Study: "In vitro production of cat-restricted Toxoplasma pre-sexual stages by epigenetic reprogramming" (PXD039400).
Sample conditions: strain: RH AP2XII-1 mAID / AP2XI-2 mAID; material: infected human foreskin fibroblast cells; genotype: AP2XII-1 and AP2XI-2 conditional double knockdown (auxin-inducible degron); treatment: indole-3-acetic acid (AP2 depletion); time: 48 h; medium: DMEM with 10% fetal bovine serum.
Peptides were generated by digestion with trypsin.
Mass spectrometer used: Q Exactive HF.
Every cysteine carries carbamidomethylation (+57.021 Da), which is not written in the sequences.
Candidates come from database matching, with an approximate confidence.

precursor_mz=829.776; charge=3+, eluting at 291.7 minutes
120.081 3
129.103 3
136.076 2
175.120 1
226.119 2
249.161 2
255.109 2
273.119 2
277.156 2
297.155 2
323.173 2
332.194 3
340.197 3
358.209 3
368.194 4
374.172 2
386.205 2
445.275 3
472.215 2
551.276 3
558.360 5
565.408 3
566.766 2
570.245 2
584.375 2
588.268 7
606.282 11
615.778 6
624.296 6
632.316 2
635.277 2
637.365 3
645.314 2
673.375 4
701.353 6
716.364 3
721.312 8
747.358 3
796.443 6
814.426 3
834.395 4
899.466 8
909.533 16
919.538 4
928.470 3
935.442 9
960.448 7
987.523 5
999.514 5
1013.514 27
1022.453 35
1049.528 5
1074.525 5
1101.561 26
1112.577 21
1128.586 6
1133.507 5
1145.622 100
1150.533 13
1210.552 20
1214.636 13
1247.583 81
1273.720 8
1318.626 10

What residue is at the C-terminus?
R (arginine).

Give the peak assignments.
{"1247.583": "y10", "909.533": "b8", "1150.533": "y9", "606.282": "y4", "1318.626": "y11", "935.442": "y7", "721.312": "y5", "588.268": "y4-H2O", "624.296": "y10(2+)", "615.778": "y10-NH3(2+)", "1133.507": "y9-NH3", "834.395": "y6", "120.081": "imm. F", "297.155": "internal APQ", "566.766": "y9-H2O(2+)", "175.120": "y1"}

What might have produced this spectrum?
#1 EQSLKPILIFAPQSTIDNWMR | confident, 99%